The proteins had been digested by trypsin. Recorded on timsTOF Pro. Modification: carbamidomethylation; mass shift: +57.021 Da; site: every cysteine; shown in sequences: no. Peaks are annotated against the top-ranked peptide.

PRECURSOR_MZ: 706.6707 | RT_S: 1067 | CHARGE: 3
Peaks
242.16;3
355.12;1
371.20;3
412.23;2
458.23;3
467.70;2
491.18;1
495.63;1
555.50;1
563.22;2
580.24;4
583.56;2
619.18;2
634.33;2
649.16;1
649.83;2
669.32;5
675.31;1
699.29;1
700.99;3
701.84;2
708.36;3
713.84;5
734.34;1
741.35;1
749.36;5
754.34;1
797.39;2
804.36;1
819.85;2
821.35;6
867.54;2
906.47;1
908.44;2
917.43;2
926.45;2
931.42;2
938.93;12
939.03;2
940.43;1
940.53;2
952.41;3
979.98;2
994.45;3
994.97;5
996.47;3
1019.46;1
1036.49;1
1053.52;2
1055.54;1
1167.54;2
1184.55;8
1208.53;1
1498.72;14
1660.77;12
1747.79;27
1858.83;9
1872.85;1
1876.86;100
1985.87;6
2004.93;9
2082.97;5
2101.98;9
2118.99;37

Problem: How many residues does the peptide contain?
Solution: 17 amino acid residues.

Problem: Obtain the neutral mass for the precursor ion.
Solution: 2116.990 Da, the result of (m/z minus 1.00728) times 3.

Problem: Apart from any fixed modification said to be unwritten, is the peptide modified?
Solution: The answer is no.

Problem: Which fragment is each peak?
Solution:
y3 +HQK 412.23
y5 +QE 669.32
y6 +Q 797.39
y8 +QQ 1053.52
y9 +M 1184.55
y11++ +EI 713.84
y12++ +A 749.36
y13 +Y 1660.77
y14 +S 1747.79
y15 +E 1876.86
y15++ 938.93
y16 +Q 2004.93
b3 +LQE 371.20
b4 +S 458.23
b7 +YAE 821.35
y7-NH3 908.44
y8-NH3 1036.49
y9-NH3 1167.54
y15-H2O 1858.83
y16-NH3++ 994.45
b6-NH3 675.31
b7-NH3 804.36
b8-NH3 917.43
precursor-NH3+++ 700.99

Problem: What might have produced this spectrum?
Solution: LQESYAEIMQQQQEHQK
Est. probability: 0.99